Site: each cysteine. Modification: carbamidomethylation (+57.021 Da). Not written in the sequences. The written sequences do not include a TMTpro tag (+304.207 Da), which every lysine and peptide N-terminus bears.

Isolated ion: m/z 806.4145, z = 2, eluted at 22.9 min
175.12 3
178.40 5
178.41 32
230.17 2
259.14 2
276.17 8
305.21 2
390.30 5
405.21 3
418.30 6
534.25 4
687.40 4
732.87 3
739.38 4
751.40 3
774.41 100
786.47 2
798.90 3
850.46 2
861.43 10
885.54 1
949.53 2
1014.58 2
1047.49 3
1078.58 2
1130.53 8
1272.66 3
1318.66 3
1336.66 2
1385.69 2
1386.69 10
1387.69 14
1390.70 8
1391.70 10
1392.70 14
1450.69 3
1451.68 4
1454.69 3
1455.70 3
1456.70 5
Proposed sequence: LM(ox)ADVVEEETR
Confidence: very high
Alternative assignments: none
Mods: oxidation on M2 | Molecular formula: C61[13C]7H115N15[15N]2O25S | Calculated mass: 1610.8146 Da | Mass error: -0.1 ppm | Backbone bonds with an ion: 9 of 10 | Protein match: mRNA-decapping enzyme 1A (DCP1A, Q9NPI6) | Location: 121-131 | Measured neutral mass: 1610.814 Da | Order taken from the database: A3-D4
Identified fragments: precursor-CH4SO++ (774.41) | y7 (861.43) | y2 (276.17) | y10-CH4SO (1130.53) | b1 (418.30) | a1 (390.30) | y4 (534.25) | b4-CH4SO (687.40) | y1 (175.12) | b4 (751.40) | y9 (1047.49) | y3 (405.21) | b9-H2O (1318.66) | b9-CH4SO (1272.66) | b5 (850.46) | y2-NH3 (259.14) | b5-CH4SO (786.47) | b7-CH4SO (1014.58) | b7 (1078.58) | b6 (949.53) | whole tag (305.21) | b9 (1336.66) | b6-CH4SO (885.54)

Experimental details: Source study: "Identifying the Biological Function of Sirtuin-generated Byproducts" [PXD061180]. Origin (species): Homo sapiens. Sample details: strain: HCT116; material: cell lysate; extract: soluble fraction after 48-58 °C heat gradient; multiplexed treatments: water control, O-acetyl-ADP-ribose, ADP-ribose, nicotinamide, NAD, AMP (1 mM each). Enzyme used for proteolysis: trypsin. Fragmentation: HCD; instrument: Orbitrap Fusion Lumos.